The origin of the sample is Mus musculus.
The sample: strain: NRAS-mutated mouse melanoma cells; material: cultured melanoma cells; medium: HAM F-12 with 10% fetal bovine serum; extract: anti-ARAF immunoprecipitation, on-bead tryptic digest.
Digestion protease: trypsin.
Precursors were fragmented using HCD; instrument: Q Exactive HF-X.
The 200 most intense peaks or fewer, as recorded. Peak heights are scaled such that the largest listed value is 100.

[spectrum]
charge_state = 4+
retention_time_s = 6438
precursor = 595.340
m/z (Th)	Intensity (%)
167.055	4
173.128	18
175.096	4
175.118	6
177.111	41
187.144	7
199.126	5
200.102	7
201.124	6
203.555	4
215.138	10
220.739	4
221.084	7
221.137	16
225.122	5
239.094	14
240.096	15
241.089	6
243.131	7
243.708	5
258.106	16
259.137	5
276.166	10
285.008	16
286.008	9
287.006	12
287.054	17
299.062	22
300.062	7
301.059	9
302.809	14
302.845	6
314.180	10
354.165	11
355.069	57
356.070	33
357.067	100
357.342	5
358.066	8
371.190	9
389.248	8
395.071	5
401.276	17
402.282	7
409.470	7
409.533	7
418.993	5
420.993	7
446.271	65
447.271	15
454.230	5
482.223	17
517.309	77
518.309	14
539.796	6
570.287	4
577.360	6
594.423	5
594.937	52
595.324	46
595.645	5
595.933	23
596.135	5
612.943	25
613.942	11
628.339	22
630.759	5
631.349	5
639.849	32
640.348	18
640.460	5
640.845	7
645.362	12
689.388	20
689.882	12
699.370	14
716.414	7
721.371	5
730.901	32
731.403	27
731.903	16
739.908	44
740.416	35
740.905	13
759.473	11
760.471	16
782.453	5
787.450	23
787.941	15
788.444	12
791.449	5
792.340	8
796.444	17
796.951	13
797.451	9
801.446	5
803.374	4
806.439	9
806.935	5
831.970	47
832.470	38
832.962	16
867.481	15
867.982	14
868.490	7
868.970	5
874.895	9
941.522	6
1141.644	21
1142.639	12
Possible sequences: {"SLMNRAELLLHVTIAAQAGLTR": "high, 99%"}
Chemical formula: C103H180N32O30S
Calculated mass: 2377.3264 Da
Intensity explained: 47%
Cleavages seen: 13 of 21
Taxon: Mus musculus
Precursor neutral mass: 2377.331 Da
Annotation: 175.118 (y1), 276.166 (y2), 389.248 (y3), 446.271 (y4), 517.309 (y5), 645.362 (y6), 716.414 (y7), 787.450 (y8), 201.124 (b2), 1141.644 (b10), 639.849 (b11 2+), 689.388 (b12 2+), 739.908 (b13 2+), 796.444 (b14 2+), 831.970 (b15 2+), 867.481 (b16 2+), 259.137 (y2-NH3), 628.339 (y6-NH3), 314.180 (y6-H2O 2+), 699.370 (y7-NH3), 631.349 (b11-NH3 2+), 730.901 (b13-H2O 2+), 787.941 (b14-NH3 2+), 173.128 (a2), 187.144 (internal TI-CO), 200.102 (internal AQ), 215.138 (internal TI), 447.271 (y4 13C), 518.309 (y5 13C), 640.348 (b11 2+ 13C), 640.845 (b11 2+ 13C2), 731.403 (b13-H2O 2+ 13C), 731.903 (b13-H2O 2+ 13C2), 740.416 (b13 2+ 13C), 788.444 (b14-NH3 2+ 13C), 796.951 (b14 2+ 13C), 797.451 (b14 2+ 13C2), 832.470 (b15 2+ 13C), 867.982 (b16 2+ 13C), 868.490 (b16 2+ 13C2), 1142.639 (b10 13C)